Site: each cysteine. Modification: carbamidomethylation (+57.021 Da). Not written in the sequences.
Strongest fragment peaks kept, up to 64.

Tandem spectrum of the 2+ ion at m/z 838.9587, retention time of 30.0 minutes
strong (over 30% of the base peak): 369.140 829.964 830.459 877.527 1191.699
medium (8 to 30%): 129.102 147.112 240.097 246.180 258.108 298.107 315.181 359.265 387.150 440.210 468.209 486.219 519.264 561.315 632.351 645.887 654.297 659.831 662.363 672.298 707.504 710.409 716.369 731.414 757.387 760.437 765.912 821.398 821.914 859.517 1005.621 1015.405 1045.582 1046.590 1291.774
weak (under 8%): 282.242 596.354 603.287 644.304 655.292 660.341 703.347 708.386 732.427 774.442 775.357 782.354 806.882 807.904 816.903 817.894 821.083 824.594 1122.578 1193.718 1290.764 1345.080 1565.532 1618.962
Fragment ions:
y8	877.53
y10	1191.70
b3-H2O	369.14
b3	387.15
b2-H2O	240.10
y9	1005.62
b4-H2O	468.21
b4	486.22
int WK	315.18
b13++	765.91
b2	258.11
b12++	716.37
y1-H2O	129.10
b5	672.30
y2	246.18
int PGHNIL	632.35
b11++	659.83
y3	359.27
y1	147.11
y11++	645.89
b13-NH3++	757.39
y12++	710.41
int PGHNI	519.26
y11 13C	1291.77
a5	644.30
b10++	603.29
y11	1290.76
y10++	596.35
y13++	774.44
Plausible peptides: {"EQEVWKPGHNILVK": "99%"}
Molecular formula: C77H121N21O21 | Theoretical neutral mass: 1675.9046 Da | Error: -1.0 ppm | Explained intensity: 56% | Bond coverage: 10 of 13 | Neutral mass: 1675.903 Da | Stretches of unproven order: P7-N10

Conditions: The sample: run type: standard. The method of fragmentation was HCD. The sample consists of synthetic peptides.